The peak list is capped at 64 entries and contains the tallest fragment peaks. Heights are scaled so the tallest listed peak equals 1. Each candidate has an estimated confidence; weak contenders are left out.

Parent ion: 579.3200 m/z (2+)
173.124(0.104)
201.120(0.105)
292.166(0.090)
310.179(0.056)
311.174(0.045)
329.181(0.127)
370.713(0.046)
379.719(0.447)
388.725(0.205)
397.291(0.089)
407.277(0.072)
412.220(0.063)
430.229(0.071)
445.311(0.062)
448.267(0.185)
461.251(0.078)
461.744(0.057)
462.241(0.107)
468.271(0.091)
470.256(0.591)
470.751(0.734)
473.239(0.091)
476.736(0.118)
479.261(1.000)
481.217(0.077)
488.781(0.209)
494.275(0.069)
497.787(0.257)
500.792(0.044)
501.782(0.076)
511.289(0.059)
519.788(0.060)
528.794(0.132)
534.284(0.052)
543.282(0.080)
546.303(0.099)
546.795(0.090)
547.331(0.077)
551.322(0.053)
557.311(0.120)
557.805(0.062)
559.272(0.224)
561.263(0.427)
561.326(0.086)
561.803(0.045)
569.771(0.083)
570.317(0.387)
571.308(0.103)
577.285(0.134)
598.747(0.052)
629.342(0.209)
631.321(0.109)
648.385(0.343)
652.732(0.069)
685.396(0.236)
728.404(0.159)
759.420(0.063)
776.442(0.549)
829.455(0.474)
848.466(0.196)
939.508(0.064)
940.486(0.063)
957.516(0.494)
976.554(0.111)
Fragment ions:
- y2 +KY, 310.18
- y3 +Y, 473.24
- y4 +R, 629.34
- y5 +V, 728.40
- y6 +T, 829.46
- y7 +Q, 957.52
- y7²⁺, 479.26
- y8²⁺ +V, 528.79
- b2 +TV, 201.12
- b3 +Q, 329.18
- b4 +T, 430.23
- b6 +VR, 685.40
- b7 +Y, 848.47
- b8 +K, 976.55
- b8²⁺, 488.78
- y2-H2O, 292.17
- y7-H2O, 939.51
- y7-NH3, 940.49
- y7-H2O²⁺, 470.26
- y7-NH3²⁺, 470.75
- y8-H2O²⁺, 519.79
- b3-H2O, 311.17
- b4-H2O, 412.22
- b5-H2O, 511.29
- prec-H2O²⁺, 570.32
- int(RYK), 448.27
- int(VRYK), 547.33
Plausible peptides:
* TVQTVRYKY, probability 99%
PTMs: none
Molecular formula: C53H84N14O15
Error: +1.2 ppm
Share of listed intensity explained: 56%
Cleavages seen: 8 of 8
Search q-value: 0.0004
Protein match: Spartin (SPART, Q8N0X7)
Residues: 571-579
Precursor neutral mass: 1156.625 Da

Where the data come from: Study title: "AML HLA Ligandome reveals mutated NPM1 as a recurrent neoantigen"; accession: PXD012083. Sampled organism(s): Homo sapiens. Conditions of this sample: material: peripheral blood mononuclear cells; clinical group: acute myeloid leukemia; extract: HLA-bound peptides (immunoprecipitation). No enzymatic digestion preceded the measurement of these peptides. The experiment used CID for fragmentation.